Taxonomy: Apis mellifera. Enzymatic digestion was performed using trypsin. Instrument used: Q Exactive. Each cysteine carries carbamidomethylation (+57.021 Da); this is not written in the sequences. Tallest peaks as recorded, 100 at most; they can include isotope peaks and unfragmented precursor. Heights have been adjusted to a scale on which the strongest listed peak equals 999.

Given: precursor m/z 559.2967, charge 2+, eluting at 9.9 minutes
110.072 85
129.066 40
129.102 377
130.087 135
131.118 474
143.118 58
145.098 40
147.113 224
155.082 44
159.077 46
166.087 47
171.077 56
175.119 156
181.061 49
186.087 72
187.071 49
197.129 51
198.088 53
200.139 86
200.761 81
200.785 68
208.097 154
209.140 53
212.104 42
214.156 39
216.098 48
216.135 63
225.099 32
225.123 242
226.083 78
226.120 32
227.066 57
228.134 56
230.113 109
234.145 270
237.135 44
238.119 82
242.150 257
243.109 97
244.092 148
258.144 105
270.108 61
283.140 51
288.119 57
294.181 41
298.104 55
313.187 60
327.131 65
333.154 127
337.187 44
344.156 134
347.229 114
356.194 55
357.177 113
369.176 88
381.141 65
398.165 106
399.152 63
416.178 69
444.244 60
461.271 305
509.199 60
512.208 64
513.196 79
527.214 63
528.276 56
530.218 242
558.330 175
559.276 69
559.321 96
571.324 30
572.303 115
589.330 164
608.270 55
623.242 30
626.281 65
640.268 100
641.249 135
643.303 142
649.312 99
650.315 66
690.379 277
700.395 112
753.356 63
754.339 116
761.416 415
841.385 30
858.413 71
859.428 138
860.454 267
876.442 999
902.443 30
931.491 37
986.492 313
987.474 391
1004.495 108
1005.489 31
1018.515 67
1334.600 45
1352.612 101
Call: IQDATQNISK
Confidence: 0.99
Modifications: none; Calculated monoisotopic mass: 1116.5775 Da; Explained intensity: 54%; Bond coverage: 9 of 9; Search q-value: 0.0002; Species: Apis mellifera; Measured neutral mass: 1116.579 Da; Order not fixed by the main ion series: none
Explained peaks: {"147.113": "y1 +K", "234.145": "y2 +S", "347.229": "y3 +I", "461.271": "y4 +N", "589.330": "y5 +Q", "690.379": "y6 +T", "761.416": "y7 +A", "876.442": "y8 +D", "1004.495": "y9 +Q", "242.150": "b2 +IQ", "357.177": "b3 +D", "129.102": "y1-H2O", "130.087": "y1-NH3", "216.135": "y2-H2O", "444.244": "y4-NH3", "571.324": "y5-H2O", "572.303": "y5-NH3", "986.492": "y9-H2O", "987.474": "y9-NH3", "225.123": "b2-NH3", "753.356": "b7-H2O", "754.339": "b7-NH3", "214.156": "a2", "159.077": "DA-CO internal", "187.071": "DA internal", "200.139": "NI-CO internal", "212.104": "TQ-H2O internal", "216.098": "QD-CO internal", "228.134": "NI internal", "230.113": "TQ internal", "243.109": "QN internal", "244.092": "QD internal", "270.108": "DAT-H2O internal", "288.119": "DAT internal", "344.156": "TQN internal", "356.194": "QNI internal", "416.178": "QDAT internal"}